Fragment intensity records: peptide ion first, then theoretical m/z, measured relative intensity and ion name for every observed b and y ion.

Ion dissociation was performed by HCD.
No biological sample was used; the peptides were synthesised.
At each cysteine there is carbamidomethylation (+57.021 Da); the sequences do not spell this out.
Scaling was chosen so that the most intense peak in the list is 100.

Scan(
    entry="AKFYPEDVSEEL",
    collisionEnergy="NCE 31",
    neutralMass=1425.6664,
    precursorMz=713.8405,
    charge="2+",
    ions=[(132.102, 80, "y1"), (200.139, 38, "b2"), (261.145, 34, "y2"), (347.208, 32, "b3"), (390.187, 4, "y3"), (426.200, 6, "b7^2+"), (477.219, 12, "y4"), (510.271, 100, "b4"), (519.251, 4, "b9^2+"), (607.324, 6, "b5"), (648.293, 6, "b11^2+"), (736.366, 18, "b6"), (820.357, 6, "y7"), (851.393, 44, "b7"), (917.410, 56, "y8"), (950.462, 54, "b8"), (1037.494, 20, "b9"), (1166.536, 58, "b10"), (1295.579, 34, "b11")]
)

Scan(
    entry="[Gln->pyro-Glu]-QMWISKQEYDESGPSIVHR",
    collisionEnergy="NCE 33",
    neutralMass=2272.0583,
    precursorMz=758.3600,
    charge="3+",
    ions=[(156.593, 2, "y2^2+"), (175.119, 93, "y1"), (243.080, 3, "b2"), (262.669, 1, "y4^2+"), (306.185, 3, "y5^2+"), (312.178, 50, "y2"), (354.711, 58, "y6^2+"), (383.222, 29, "y7^2+"), (411.246, 74, "y3"), (426.738, 13, "y8^2+"), (429.159, 100, "b3"), (491.259, 4, "y9^2+"), (524.330, 37, "y4"), (542.243, 21, "b4"), (611.362, 62, "y5"), (629.275, 16, "b5"), (708.415, 93, "y6"), (757.370, 3, "b6"), (765.437, 82, "y7"), (822.902, 6, "y14^2+"), (852.469, 70, "y8"), (866.418, 16, "y15^2+"), (885.429, 11, "b7"), (922.961, 3, "y16^2+"), (981.511, 29, "y9"), (1014.471, 18, "b8"), (1096.538, 22, "y10"), (1177.535, 5, "b9"), (1259.601, 10, "y11"), (1292.562, 11, "b10"), (1388.644, 7, "y12"), (1516.703, 2, "y13")]
)

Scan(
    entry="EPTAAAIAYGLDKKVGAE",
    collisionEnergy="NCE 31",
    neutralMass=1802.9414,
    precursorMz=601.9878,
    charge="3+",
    ions=[(148.060, 9, "y1"), (219.098, 3, "y2"), (227.103, 4, "b2"), (276.119, 4, "y3"), (373.706, 1, "y7^2+"), (375.187, 5, "y4"), (430.248, 2, "y8^2+"), (458.759, 11, "y9^2+"), (503.282, 8, "y5"), (540.290, 30, "y10^2+"), (575.809, 57, "y11^2+"), (631.377, 11, "y6"), (632.351, 51, "y12^2+"), (667.869, 97, "y13^2+"), (703.388, 100, "y14^2+"), (738.906, 32, "y15^2+"), (746.404, 8, "y7"), (789.430, 25, "y16^2+"), (859.488, 4, "y8"), (916.510, 17, "y9"), (1079.573, 12, "y10"), (1150.610, 11, "y11"), (1263.694, 1, "y12")]
)

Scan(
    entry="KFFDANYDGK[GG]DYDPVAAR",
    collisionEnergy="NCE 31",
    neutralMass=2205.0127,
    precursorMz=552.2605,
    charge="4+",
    ions=[(175.119, 15, "y1"), (246.156, 10, "y2"), (257.161, 58, "y5^2+"), (276.171, 5, "b2"), (314.674, 2, "y6^2+"), (317.193, 86, "y3"), (416.262, 36, "y4"), (423.239, 8, "b3"), (513.314, 100, "y5"), (538.266, 16, "b4"), (574.788, 4, "y9^2+"), (603.299, 7, "y10^2+"), (609.303, 16, "b5"), (628.341, 11, "y6"), (650.801, 2, "b10^2+"), (660.813, 6, "y11^2+"), (708.315, 6, "b11^2+"), (723.346, 24, "b6"), (742.344, 3, "y12^2+"), (789.847, 2, "b12^2+"), (791.405, 7, "y7"), (847.360, 14, "b13^2+"), (886.409, 5, "b7"), (906.432, 13, "y8"), (1001.436, 5, "b8"), (1058.458, 3, "b9"), (1300.596, 1, "b10")]
)

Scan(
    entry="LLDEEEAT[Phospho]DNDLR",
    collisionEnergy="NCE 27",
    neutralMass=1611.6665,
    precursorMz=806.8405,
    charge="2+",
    ions=[(175.119, 23, "y1"), (227.175, 97, "b2"), (288.203, 94, "y2"), (342.202, 80, "b3"), (471.245, 35, "b4"), (517.273, 41, "y4"), (600.288, 38, "b5"), (632.300, 62, "y5"), (636.243, 28, "y10^2+"), (693.756, 18, "y11^2+"), (729.330, 47, "b6"), (750.299, 21, "y12^2+"), (800.367, 21, "b7"), (813.314, 42, "y6"), (884.351, 61, "y7"), (1013.394, 65, "y8"), (1142.436, 49, "y9"), (1271.479, 23, "y10"), (1386.506, 100, "y11")]
)

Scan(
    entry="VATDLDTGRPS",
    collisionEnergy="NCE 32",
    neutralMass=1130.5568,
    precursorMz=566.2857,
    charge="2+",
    ions=[(171.113, 49, "b2"), (203.103, 18, "y2"), (272.160, 8, "b3"), (373.196, 2, "y7^2+"), (387.187, 8, "b4"), (416.225, 20, "y4"), (481.233, 2, "y9^2+"), (517.273, 75, "y5"), (632.300, 100, "y6"), (745.384, 69, "y7"), (860.411, 60, "y8"), (929.469, 8, "b9"), (961.458, 83, "y9"), (1032.496, 36, "y10")]
)

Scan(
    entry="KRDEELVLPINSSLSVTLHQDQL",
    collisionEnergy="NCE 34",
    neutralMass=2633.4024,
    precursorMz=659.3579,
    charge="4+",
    ions=[(132.102, 96, "y1"), (260.160, 10, "y2"), (329.661, 5, "b5^2+"), (375.187, 4, "y3"), (377.198, 5, "y6^2+"), (386.203, 31, "b6^2+"), (400.230, 6, "b3"), (435.738, 60, "b7^2+"), (436.582, 5, "b11^3+"), (465.593, 6, "b12^3+"), (492.280, 100, "b8^2+"), (503.246, 8, "y4"), (529.273, 10, "b4"), (540.806, 82, "b9^2+"), (561.309, 5, "b15^3+"), (597.348, 64, "b10^2+"), (640.305, 46, "y5"), (654.370, 40, "b11^2+"), (658.315, 11, "b5"), (697.886, 23, "b12^2+"), (741.402, 26, "b13^2+"), (753.389, 20, "y6"), (771.400, 39, "b6"), (797.944, 5, "b14^2+"), (826.436, 8, "y15^2+"), (841.460, 8, "b15^2+"), (854.437, 37, "y7"), (870.468, 54, "b7"), (953.505, 14, "y8"), (983.552, 77, "b8"), (1040.537, 19, "y9")]
)

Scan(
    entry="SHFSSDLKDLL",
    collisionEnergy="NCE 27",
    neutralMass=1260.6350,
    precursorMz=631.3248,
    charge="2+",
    ions=[(225.098, 100, "b2"), (245.186, 9, "y2"), (372.167, 36, "b3"), (459.199, 6, "b4"), (488.308, 9, "y4"), (509.235, 61, "b9^2+"), (565.777, 73, "b10^2+"), (587.809, 12, "y10^2+"), (601.392, 12, "y5"), (661.258, 18, "b6"), (716.419, 3, "y6"), (774.342, 21, "b7"), (803.451, 6, "y7"), (890.483, 24, "y8"), (902.437, 9, "b8"), (1017.464, 9, "b9"), (1037.551, 55, "y9")]
)

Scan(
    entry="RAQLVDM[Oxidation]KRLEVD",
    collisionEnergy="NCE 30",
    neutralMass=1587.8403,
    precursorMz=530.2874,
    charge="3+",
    ions=[(134.045, 44, "y1"), (233.113, 19, "y2"), (356.204, 25, "b3"), (453.739, 75, "y7^2+"), (469.288, 56, "b4"), (511.253, 12, "y8^2+"), (557.811, 6, "b9^2+"), (568.357, 19, "b5"), (614.353, 12, "b10^2+"), (631.341, 12, "y5"), (678.874, 81, "b11^2+"), (683.383, 100, "b6"), (728.409, 38, "b12^2+"), (759.436, 6, "y6"), (1021.498, 12, "y8")]
)

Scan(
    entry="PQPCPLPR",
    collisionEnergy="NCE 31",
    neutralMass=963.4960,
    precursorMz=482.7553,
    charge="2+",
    ions=[(175.119, 2, "y1"), (226.119, 31, "b2"), (272.172, 4, "y2"), (321.673, 1, "y5^2+"), (370.200, 9, "y6^2+"), (482.309, 24, "y4"), (642.339, 5, "y5"), (739.392, 100, "y6"), (867.451, 2, "y7")]
)

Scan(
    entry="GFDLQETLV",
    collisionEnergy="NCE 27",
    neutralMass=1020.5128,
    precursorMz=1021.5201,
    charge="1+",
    ions=[(205.097, 6, "b2"), (231.170, 4, "y2"), (320.124, 85, "b3"), (433.208, 62, "b4"), (461.261, 7, "y4"), (561.267, 42, "b5"), (589.319, 21, "y5"), (690.309, 72, "b6"), (702.403, 4, "y6"), (791.357, 100, "b7"), (904.441, 85, "b8")]
)

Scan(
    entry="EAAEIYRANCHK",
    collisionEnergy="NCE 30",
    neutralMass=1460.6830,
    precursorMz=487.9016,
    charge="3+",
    ions=[(147.113, 9, "y1"), (201.087, 30, "b2"), (272.124, 2, "b3"), (284.172, 5, "y2"), (393.195, 7, "y6^2+"), (474.727, 62, "y7^2+"), (531.269, 100, "y8^2+"), (558.245, 4, "y4"), (595.790, 63, "y9^2+"), (629.282, 4, "y5"), (631.309, 62, "y10^2+"), (666.828, 10, "y11^2+"), (948.447, 2, "y7")]
)

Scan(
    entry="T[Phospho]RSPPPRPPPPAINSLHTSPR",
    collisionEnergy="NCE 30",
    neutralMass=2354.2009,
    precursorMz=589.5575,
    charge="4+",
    ions=[(175.119, 6, "y1"), (299.159, 52, "y5^2+"), (355.701, 10, "y6^2+"), (359.204, 16, "y3"), (399.217, 13, "y7^2+"), (456.238, 16, "y8^2+"), (460.251, 63, "y4"), (495.272, 7, "y14^3+"), (597.310, 100, "y5"), (644.359, 10, "y18^3+"), (645.352, 16, "y12^2+"), (666.335, 7, "b12^2+"), (673.369, 20, "y19^3+"), (693.878, 10, "y13^2+"), (710.394, 9, "y6"), (742.404, 30, "y14^2+"), (797.426, 14, "y7"), (911.469, 18, "y8")]
)